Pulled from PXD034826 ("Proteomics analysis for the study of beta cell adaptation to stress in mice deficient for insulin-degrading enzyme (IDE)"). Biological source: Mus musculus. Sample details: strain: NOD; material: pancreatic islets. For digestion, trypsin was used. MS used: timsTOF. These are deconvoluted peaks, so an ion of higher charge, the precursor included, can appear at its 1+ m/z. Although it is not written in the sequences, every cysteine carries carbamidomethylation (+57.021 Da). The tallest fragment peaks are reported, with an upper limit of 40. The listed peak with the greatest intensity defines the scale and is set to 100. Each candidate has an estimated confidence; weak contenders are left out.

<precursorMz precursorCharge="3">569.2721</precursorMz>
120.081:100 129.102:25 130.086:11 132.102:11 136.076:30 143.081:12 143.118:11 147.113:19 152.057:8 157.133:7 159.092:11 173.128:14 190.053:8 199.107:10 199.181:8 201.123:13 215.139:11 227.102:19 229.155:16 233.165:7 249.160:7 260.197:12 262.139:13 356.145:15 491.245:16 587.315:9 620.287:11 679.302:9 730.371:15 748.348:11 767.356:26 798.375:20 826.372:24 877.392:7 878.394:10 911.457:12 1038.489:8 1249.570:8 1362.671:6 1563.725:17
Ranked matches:
- AANSLEAFIFETQDK plus a sodium ion in place of a proton (+21.982 Da), site not determined | highly likely, 90%
Organism: Mus musculus
Assigned peaks:
imm(F)	120.081
y1-H2O	129.102
y1-NH3	130.086
b2	143.081
y1	147.113
SL-CO internal	173.128
SL internal	201.123
y2	262.139
y4	491.245
y5	620.287
b7	679.302
y6	767.356
a8	798.375
b8	826.372
y10	1249.570
y13	1563.725